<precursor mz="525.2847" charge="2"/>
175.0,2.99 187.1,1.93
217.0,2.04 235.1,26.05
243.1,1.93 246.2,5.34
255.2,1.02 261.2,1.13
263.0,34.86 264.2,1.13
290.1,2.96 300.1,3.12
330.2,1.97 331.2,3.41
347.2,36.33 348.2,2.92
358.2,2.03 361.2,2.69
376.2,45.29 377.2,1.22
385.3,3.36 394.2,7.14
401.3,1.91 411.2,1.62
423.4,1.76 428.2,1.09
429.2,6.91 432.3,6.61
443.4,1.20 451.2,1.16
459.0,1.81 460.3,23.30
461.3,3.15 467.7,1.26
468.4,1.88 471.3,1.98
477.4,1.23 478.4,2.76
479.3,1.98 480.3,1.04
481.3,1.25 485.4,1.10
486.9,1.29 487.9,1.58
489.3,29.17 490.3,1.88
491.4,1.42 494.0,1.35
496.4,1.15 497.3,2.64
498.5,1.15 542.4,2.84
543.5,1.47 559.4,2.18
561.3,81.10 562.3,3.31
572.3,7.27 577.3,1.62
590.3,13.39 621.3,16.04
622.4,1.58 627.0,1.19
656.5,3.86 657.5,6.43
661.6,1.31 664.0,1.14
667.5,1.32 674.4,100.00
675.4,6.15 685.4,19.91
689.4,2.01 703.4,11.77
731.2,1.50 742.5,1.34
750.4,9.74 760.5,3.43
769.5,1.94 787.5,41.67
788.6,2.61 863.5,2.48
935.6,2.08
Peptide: DFIITLGDR [99%]
Modified residues: none; Molecular formula: C47H76N12O15; Mass error: -0.4 ppm; Bond coverage: 7 of 8; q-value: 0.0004; Observed mass: 1048.555 Da; Residues whose order the peaks leave open: D1-F2
Ion assignments: 175.0 y1, 235.1 a2, 263.0 b2, 290.1 y2, 347.2 y3, 358.2 b3-18, 376.2 b3, 377.2 b3 M+1, 394.2 y7(2+), 460.3 y4, 489.3 b4, 490.3 b4 M+1, 561.3 y5, 572.3 b5-18, 590.3 b5, 656.5 y6-18, 657.5 y6-17, 674.4 y6, 675.4 y6 M+1, 685.4 b6-18, 703.4 b6, 760.5 b7, 787.5 y7, 788.6 y7 M+1

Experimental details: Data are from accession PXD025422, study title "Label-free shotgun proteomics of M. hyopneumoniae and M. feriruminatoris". Species listed for the study: Mesomycoplasma hyopneumoniae 232 and Mycoplasma feriruminatoris. Recorded for this sample: strain: 232; material: cells; medium: Hayflick medium without glucose with 0.5% sodium pyruvate; time: 48 h growth. Proteins were cut into peptides with trypsin. The spectra come from LTQ Orbitrap Velos, and fragmentation was by CID. Low-resolution MS/MS; allow 0.5 m/z on fragment masses.